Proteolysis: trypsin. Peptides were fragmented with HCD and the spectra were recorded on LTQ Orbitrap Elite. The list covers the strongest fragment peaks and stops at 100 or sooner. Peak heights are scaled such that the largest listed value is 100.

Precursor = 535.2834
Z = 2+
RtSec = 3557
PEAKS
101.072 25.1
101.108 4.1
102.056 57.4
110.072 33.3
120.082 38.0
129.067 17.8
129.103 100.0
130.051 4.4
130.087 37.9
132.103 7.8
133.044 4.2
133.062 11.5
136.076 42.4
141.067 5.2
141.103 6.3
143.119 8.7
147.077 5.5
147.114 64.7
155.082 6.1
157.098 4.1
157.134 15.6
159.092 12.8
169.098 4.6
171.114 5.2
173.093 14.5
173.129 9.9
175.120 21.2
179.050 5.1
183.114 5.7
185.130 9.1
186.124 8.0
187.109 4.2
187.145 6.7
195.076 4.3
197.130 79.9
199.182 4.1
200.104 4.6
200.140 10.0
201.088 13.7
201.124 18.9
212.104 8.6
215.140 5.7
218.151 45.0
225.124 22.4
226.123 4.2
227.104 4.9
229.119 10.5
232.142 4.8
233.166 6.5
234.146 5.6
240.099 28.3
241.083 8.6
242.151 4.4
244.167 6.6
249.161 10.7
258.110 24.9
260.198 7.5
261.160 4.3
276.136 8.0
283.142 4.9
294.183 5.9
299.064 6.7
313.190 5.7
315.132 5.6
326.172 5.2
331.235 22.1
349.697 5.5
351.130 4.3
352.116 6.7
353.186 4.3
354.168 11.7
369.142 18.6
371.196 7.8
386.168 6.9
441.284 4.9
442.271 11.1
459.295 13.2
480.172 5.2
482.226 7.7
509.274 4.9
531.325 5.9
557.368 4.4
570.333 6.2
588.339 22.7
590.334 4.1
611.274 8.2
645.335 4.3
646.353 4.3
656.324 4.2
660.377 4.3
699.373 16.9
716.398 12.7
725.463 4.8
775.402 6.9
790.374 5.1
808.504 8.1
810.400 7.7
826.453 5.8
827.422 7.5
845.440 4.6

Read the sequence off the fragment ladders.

A neutral mass of 1068.552 Da follows from the precursor at m/z 535.2834 with charge 2+.

y fragments, read from the C-terminus, starting with one water and one proton (19.018):
y1 147.114: +128.096 = K
y2 218.151: +71.037 = A
y3 331.235: +113.084 = L/I
y4 459.295: +128.060 = Q
y5 588.339: +129.044 = E
y6 716.398: +128.059 = Q
y7 845.440: +129.042 = E
Remaining mass between the last y ion and MH+: 224.12 = an open gap

Starting from a proton (1.007), the b series reads from the N-terminus:
b(n) 225.124: +224.117 = an open gap
b(n) 354.168: +129.044 = E
b(n) 482.226: +128.058 = Q
b(n) 611.274: +129.048 = E

Combined: [gap 224.117]EQEQLAK. These steps give only the mass of each gap. Each L may be isoleucine.

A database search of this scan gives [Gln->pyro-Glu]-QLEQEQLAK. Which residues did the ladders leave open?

Gap 224.117 -> [Gln->pyro-Glu]-QL (224.116)
Total: 1068.545 Da calculated, 1068.552 Da from the precursor.

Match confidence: 0.99
Fragment matches:
- immonium Q, 101.072
- immonium K, 101.108
- immonium E, 102.056
- y1-H2O, 129.103
- y1-NH3, 130.087
- y1, 147.114
- a2, 197.130
- y2-H2O, 200.140
- y2-NH3, 201.124
- y2, 218.151
- b2, 225.124
- internal QLA, 313.190
- a3, 326.172
- y3, 331.235
- y6-H2O++, 349.697
- internal LEQ-H2O, 353.186
- b3, 354.168
- internal LEQ, 371.196
- internal QEQ, 386.168
- y4-H2O, 441.284
- y4-NH3, 442.271
- y4, 459.295
- b4, 482.226
- y5-H2O, 570.333
- y5, 588.339
- b5, 611.274
- y6-NH3, 699.373
- y6, 716.398
- y7, 845.440